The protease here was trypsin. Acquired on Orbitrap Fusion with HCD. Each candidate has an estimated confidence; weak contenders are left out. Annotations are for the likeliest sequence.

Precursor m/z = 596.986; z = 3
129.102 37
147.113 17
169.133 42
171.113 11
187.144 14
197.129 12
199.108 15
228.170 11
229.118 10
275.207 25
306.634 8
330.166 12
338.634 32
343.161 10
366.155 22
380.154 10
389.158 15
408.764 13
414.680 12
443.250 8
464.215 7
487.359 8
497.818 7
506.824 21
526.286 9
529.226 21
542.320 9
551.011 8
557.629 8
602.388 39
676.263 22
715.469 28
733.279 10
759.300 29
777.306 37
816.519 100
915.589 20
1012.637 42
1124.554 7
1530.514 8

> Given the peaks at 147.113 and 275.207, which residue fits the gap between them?
The gap comes to 128.094. The residue that fits is lysine (K), residue mass 128.095.

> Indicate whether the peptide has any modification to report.
Yes; oxidation on M6.

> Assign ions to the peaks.
- 147.11: y(1)
- 275.21: y(2)
- 487.36: y(4)
- 602.39: y(5)
- 715.47: y(6)
- 816.52: y(7)
- 408.76: y(7)^2
- 915.59: y(8)
- 1012.64: y(9)
- 506.82: y(9)^2
- 199.11: b(2)
- 529.23: b(5)
- 676.26: b(6)
- 777.31: b(7)
- 129.10: y(1)-H2O
- 497.82: y(9)-H2O^2
- 759.30: b(7)-H2O
- 171.11: a(2)
- 169.13: PV-CO internal
- 197.13: PV internal
- 228.17: VK internal
- 229.12: ID internal
- 330.17: TID internal
- 443.25: TIDL internal
- 526.29: PVTID internal

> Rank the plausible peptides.
TPSNEM[Oxidation]TPVTIDLVKK
Chance of being right: 0.95

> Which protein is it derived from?
PAX3- and PAX7-binding protein 1 (PAXBP1, Q9Y5B6), residues 378 to 393.

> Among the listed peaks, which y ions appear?
y1, y2, y4, y5, y6, y7, y8 and y9.

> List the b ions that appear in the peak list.
b2, b5, b6 and b7.

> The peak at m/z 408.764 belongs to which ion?
m/z 408.764 is assigned as y(7)^2, that is, the last 7 residues (TIDLVKK), charge 2+.